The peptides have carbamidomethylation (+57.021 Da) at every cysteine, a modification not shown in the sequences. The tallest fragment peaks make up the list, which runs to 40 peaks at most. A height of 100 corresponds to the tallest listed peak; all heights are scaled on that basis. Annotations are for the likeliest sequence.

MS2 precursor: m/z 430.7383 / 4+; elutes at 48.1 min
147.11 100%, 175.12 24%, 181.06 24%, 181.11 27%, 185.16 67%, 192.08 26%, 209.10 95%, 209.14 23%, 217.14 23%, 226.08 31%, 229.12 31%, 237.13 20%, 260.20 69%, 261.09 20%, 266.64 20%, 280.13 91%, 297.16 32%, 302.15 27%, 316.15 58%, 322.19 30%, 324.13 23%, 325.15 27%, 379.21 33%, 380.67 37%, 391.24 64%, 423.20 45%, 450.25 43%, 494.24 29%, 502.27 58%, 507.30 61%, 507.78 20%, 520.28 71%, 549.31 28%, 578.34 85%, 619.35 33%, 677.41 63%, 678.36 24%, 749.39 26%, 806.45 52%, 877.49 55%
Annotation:
147.11,y1
185.16,a2
322.19,int. LAH
324.13,int. GEH
423.20,int. HVGE
507.30,y4
507.78,y9²⁺
578.34,y5
677.41,y6
806.45,y7
877.49,y8
Putative peptide: VLAHVGEHAEVAGFRK, good
Modified residues: none; Molecular formula: C77H122N24O21; Calculated mass: 1718.9216 Da; Error: +1.4 ppm; Bonds covered: 7 of 15; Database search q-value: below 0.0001; From protein: Trigger factor (tig, Q8R5Z2); Location: 31-46; Organism: Fusobacterium nucleatum

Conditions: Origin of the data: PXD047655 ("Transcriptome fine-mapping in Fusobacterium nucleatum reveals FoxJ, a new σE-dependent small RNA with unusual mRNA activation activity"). This one is from Fusobacterium nucleatum subsp. nucleatum ATCC 23726. The sample: strain: ATCC 23726; material: cells; genome: NZ_CP028109.1. The protease used was trypsin. The measurements used Orbitrap Fusion as the mass spectrometer and HCD for fragmentation.